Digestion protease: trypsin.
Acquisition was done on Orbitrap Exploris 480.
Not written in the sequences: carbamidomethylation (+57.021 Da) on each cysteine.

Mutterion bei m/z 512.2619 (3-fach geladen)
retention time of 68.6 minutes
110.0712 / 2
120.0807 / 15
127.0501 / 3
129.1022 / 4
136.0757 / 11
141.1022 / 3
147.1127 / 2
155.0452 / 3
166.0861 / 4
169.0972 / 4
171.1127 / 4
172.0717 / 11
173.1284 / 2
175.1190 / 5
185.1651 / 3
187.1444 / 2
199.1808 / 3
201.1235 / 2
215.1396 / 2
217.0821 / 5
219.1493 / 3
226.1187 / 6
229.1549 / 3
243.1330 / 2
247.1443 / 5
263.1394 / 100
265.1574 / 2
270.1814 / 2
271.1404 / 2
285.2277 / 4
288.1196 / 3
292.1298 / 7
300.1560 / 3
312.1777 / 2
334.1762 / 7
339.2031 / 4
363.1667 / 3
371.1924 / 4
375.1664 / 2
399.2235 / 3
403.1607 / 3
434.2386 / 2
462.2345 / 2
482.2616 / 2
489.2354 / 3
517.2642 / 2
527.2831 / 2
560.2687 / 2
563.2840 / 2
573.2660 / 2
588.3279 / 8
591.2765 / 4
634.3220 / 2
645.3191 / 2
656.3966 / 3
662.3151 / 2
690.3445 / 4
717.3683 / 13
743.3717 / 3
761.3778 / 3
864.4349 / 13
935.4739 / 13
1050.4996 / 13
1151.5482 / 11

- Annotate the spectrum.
  175.1190 = y1 +R, 312.1777 = y2 +H, 588.3279 = y4 +YL, 717.3683 = y5 +E, 864.4349 = y6 +F, 935.4739 = y7 +A, 1050.4996 = y8 +D, 1151.5482 = y9 +T, 172.0717 = b2 +GN, 271.1404 = b3 +V, 155.0452 = b2-NH3, 288.1196 = TDA internal, 110.0712 = H immonium, 120.0807 = F immonium, 136.0757 = Y immonium

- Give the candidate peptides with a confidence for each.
  GNVITDAFEYLHR
How sure: confident, 99%

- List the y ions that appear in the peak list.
  y1, y2, y4, y5, y6, y7, y8 and y9.

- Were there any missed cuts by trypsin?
  Count: 0.

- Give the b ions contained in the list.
  b2 and b3.